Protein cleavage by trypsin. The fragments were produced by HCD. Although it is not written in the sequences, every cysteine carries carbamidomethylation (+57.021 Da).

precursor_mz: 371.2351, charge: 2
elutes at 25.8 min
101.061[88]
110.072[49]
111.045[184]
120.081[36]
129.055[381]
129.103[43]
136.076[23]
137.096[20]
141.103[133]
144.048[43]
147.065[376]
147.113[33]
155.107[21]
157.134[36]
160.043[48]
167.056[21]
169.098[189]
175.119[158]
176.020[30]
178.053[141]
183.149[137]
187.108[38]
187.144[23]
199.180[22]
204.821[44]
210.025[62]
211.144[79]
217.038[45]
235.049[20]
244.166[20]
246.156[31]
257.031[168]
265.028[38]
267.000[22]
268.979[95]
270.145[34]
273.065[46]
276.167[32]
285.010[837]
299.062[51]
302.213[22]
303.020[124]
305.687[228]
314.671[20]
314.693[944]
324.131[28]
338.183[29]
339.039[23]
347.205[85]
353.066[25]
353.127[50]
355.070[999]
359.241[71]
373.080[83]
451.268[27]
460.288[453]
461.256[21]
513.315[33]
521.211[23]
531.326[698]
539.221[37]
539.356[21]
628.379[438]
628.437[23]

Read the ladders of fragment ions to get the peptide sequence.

The precursor ion at m/z 371.2351 carries charge 2+, so its neutral mass is 740.456 Da.

y series, read from the C-terminus, starting from water plus a proton (19.018):
y1 175.119: +156.101 = R
y2 246.156: +71.037 = A
y3 359.241: +113.085 = L/I
y4 460.288: +101.047 = T
y5 531.326: +71.038 = A
y6 628.379: +97.053 = P
Taking the last y ion from MH+ leaves 113.08 = L/I

For the matched peptide, LPATIAR, the calculated mass is 740.454 Da. The mass differences alone cannot distinguish L from I.

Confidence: firm
Marked peaks: {"175.119": "y1", "246.156": "y2", "359.241": "y3", "460.288": "y4", "531.326": "y5", "628.379": "y6", "314.693": "y6(2+)", "211.144": "b2", "513.315": "y5-18", "305.687": "y6-18(2+)", "183.149": "a2", "270.145": "internal-PAT"}